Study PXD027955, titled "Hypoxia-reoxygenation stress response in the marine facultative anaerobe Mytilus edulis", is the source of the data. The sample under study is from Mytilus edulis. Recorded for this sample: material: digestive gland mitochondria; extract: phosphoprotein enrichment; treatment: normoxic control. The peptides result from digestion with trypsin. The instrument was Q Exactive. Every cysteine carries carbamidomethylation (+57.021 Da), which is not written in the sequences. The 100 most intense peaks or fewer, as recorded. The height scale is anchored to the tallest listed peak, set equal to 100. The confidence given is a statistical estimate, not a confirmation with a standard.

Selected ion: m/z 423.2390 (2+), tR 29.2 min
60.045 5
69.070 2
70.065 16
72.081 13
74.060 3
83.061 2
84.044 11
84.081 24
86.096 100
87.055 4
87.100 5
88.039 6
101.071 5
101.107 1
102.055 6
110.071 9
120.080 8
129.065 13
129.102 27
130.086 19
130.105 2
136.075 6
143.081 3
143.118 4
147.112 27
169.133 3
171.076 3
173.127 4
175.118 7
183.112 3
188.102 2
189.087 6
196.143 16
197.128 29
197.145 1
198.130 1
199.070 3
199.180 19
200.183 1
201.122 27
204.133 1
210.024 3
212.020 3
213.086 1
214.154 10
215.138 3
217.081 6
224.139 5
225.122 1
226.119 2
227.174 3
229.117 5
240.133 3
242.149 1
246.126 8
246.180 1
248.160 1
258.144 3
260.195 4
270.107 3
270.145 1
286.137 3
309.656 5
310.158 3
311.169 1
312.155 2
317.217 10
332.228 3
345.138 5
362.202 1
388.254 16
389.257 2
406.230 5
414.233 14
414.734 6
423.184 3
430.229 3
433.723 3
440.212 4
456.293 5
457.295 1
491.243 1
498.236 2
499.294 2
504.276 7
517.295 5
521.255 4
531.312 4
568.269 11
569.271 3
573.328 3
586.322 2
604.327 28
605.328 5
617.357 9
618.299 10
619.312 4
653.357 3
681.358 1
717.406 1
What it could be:
1. QISEAGLK, 0.99
Calculated monoisotopic mass: 844.4654 Da
Share of listed intensity explained: 51%
Backbone bonds with an ion: 7 of 7
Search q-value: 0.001
Observed mass: 844.463 Da
Fragment matches: y1 +K at 147.112, y2 +L at 260.195, y3 +G at 317.217, y4 +A at 388.254, y5 +E at 517.295, y6 +S at 604.327, y7 +I at 717.406, b2 +QI at 242.149, y1-H2O at 129.102, y1-NH3 at 130.086, y6-H2O at 586.322, b2-H2O at 224.139, b2-NH3 at 225.122, b3-H2O at 311.169, b3-NH3 at 312.155, b4-H2O at 440.212, b6-H2O at 568.269, b7-H2O at 681.358, a1 at 101.071, a2 at 214.154, precursor-H2O^2 at 414.233, internal SEAG at 345.138, immonium S at 60.045, immonium E-H2O at 84.044, immonium K-NH3 at 84.081, immonium L/I at 86.096, immonium K at 101.107, immonium E at 102.055, immonium L/I+i at 87.100, y1-H2O+i at 130.105, y4+i at 389.257, precursor-H2O^2+i at 414.734, b6-H2O+i at 569.271, y6+i at 605.328